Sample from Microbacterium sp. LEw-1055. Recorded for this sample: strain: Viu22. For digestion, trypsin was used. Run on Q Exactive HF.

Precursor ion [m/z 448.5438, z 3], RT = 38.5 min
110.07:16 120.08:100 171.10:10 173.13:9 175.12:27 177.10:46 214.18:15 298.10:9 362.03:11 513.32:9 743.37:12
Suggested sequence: GFVC(cam)HDDGAPLR
How sure: 0.90
Elemental formula: C57H86N18O18S | Mass error: +0.6 ppm
Fragment assignments: 175.12 y1, 513.32 y5, 743.37 y7, 177.10 a2, 298.10 int(C(cam)H), 110.07 immonium H, 120.08 immonium F